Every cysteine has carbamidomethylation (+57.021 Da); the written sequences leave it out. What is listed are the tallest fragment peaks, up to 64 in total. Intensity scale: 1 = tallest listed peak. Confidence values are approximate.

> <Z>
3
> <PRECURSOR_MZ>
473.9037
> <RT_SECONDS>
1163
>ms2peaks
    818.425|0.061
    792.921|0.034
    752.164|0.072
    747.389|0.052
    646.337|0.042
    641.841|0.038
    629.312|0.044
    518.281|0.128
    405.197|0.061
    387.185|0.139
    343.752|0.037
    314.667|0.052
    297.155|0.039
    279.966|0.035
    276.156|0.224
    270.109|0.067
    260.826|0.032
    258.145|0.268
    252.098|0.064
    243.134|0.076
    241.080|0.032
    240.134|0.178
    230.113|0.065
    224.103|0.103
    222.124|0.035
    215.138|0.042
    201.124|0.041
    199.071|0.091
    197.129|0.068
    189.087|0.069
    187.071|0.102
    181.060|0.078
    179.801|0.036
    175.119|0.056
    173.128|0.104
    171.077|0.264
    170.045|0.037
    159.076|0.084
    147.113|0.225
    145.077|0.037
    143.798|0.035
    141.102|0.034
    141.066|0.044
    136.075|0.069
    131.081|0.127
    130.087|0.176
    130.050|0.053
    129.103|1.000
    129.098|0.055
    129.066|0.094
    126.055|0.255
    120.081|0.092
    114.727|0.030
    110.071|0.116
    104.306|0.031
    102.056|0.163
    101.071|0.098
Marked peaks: 147.113 is y1, 276.156 is y2, 405.197 is y3, 518.281 is y4, 646.337 is y5, 747.389 is y6, 818.425 is y7, 129.103 is y1-18, 130.087 is y1-17, 258.145 is y2-18, 387.185 is y3-18, 629.312 is y5-17, 314.667 is y5-18^2, 199.071 is b2-18, 270.109 is b3-18, 102.056 is a1, 189.087 is a2, 101.071 is imm(Q)
Candidate peptides:
- ESAGEKATQLEEK (confidence 99%)
Modifications: none; Elemental formula: C58H98N16O25; Measured neutral mass: 1418.689 Da; Stretches of unproven order: E1-K6

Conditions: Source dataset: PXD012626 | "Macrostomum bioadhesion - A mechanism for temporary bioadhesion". The sample was obtained from Macrostomum lignano. The sample: strain: DV1. Proteins were digested with trypsin. MS/MS on Q Exactive, fragmentation by HCD.